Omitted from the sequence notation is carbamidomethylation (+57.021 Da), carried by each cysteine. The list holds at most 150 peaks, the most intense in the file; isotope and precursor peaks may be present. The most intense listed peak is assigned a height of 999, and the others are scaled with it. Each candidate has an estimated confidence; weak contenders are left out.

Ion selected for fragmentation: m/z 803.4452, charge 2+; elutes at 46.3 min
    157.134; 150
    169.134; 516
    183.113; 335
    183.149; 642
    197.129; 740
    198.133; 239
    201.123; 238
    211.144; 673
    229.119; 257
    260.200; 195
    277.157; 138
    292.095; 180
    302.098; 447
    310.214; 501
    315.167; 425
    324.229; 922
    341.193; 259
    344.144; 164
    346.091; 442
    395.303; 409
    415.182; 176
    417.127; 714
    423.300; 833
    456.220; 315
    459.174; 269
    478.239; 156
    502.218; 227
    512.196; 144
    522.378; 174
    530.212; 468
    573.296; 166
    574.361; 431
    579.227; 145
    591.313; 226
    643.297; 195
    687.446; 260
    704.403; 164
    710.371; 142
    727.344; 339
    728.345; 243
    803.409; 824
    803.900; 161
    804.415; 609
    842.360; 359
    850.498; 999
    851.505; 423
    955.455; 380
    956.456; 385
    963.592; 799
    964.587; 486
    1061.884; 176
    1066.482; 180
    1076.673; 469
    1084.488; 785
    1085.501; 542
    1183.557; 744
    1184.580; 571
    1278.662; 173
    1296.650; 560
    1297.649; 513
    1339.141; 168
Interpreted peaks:
y2 +IK 260.200
y5 +SNL 574.361
y6 +I 687.446
y7 +Y 850.498
y8 +I 963.592
y9 +L 1076.673
b2 +LD 229.119
b3 +D 344.144
b4 +D 459.174
b5 +A 530.212
b6 +L 643.297
b5-H2O 512.196
a2 201.123
a5 502.218
internal-DDA 302.098
internal-ISN 315.167
internal-DDD 346.091
internal-DDAL 415.182
internal-DDDA 417.127
y7 13C 851.505
y8 13C 964.587
Peptide candidates: {"LDDDALIYISNLIK": 0.99}
Theoretical neutral mass: 1604.8661 Da
Precursor error: +6.0 ppm
Explained intensity: 34%
Bonds covered: 9 of 13
Observed mass: 1604.876 Da
Residues the ladder does not order: L1-D2, S10-L12, I13-K14

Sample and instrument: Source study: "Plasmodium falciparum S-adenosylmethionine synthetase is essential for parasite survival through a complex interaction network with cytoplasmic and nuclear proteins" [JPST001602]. Sample details: organism: Plasmodium falciparum; strain: NF54; extract: streptavidin pull-down of biotinylated proteins; method: nanoLC-MS/MS Orbitrap Exploris 480 DDA positive mode. Digested with trypsin. These are HCD spectra.